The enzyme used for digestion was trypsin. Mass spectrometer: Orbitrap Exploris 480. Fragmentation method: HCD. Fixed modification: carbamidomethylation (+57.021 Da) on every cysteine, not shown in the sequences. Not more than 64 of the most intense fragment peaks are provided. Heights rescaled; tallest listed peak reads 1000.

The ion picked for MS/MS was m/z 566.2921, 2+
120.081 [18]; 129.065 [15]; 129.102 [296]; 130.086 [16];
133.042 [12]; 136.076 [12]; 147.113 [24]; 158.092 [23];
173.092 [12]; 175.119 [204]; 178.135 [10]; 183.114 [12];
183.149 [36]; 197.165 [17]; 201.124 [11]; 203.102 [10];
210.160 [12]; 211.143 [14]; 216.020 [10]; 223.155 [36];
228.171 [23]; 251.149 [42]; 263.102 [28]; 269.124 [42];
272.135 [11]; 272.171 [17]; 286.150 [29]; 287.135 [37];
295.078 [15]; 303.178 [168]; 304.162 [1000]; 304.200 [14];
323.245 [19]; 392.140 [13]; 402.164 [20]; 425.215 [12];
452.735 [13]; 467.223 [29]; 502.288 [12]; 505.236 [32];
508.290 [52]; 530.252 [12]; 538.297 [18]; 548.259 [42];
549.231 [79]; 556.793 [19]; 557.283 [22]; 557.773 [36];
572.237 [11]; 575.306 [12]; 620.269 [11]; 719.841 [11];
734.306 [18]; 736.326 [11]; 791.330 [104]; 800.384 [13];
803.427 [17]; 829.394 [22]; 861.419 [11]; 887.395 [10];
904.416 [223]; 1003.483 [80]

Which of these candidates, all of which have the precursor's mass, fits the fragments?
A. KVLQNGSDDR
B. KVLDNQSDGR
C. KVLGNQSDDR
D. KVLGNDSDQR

The answer is KVLGNDSDQR, option D. b and y ion matches: 6 for A, 5 for B, 7 for C and 9 for D.

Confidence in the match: 99%
Ion assignments: y1-NH3 at 158.092, y1 at 175.119, b2-H2O at 210.160, b2-NH3 at 211.143, b2 at 228.171, y2-NH3 at 286.150, y2 at 303.178, b3-H2O at 323.245, y4 at 505.236, prec-H2O 2+ at 557.283, prec-NH3 2+ at 557.773, y5 at 620.269, y6 at 734.306, y7 at 791.330, y8-NH3 at 887.395, y8 at 904.416, y9 at 1003.483